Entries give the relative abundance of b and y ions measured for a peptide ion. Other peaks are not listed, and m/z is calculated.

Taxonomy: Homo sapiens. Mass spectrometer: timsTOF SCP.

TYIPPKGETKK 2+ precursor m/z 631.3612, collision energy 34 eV
	884.520 ... 100 y8
	378.202 ... 36 b3
	690.414 ... 28 y6
	886.467 ... 28 b8
	265.118 ... 27 b2
	562.320 ... 25 y5
	787.467 ... 25 y7
	1115.609 ... 20 b10
	987.515 ... 15 b9
	757.424 ... 14 b7
	997.604 ... 12 y9
	376.255 ... 3 y3

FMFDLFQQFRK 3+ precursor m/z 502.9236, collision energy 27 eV
	541.293 ... 100 y8++
	279.116 ... 67 b2
	614.827 ... 59 y9++
	680.348 ... 57 y10++
	706.399 ... 55 y5
	483.780 ... 52 y7++
	680.829 ... 47 b10++
	654.296 ... 43 b5
	541.212 ... 41 b4
	853.468 ... 34 y6
	1081.579 ... 26 y8
	578.341 ... 25 y4
	966.552 ... 6 y7

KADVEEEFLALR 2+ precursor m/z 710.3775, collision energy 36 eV
	472.324 ... 100 y4
	619.393 ... 94 y5
	414.235 ... 75 b4
	359.240 ... 68 y3
	748.435 ... 66 y6
	1105.589 ... 66 y9
	543.277 ... 58 b5
	801.362 ... 54 b7
	315.166 ... 45 b3
	672.320 ... 44 b6
	1220.616 ... 43 y10
	877.478 ... 40 y7
	1291.653 ... 37 y11
	1061.515 ... 32 b9
	1245.636 ... 24 b11
	1006.520 ... 21 y8
	948.431 ... 6 b8

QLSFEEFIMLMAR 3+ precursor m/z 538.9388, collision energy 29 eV
	621.321 ... 100 y5
	734.405 ... 83 y6
	377.197 ... 78 y3
	246.156 ... 72 y2
	490.281 ... 59 y4
	881.474 ... 57 y7
	311.164 ... 45 y5++
	881.404 ... 42 b7
	242.150 ... 41 b2
	734.336 ... 28 b6
	476.250 ... 24 b4
	605.293 ... 23 b5
	329.182 ... 18 b3

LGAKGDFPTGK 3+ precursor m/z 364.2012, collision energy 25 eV
	721.352 ... 100 y7
	305.182 ... 48 y3
	460.745 ... 43 y9++
	402.235 ... 42 y4
	425.227 ... 40 y8++
	549.303 ... 35 y5
	542.293 ... 33 b6
	689.362 ... 30 b7
	427.266 ... 28 b5
	664.330 ... 28 y6
	489.256 ... 24 y10++
	849.446 ... 13 y8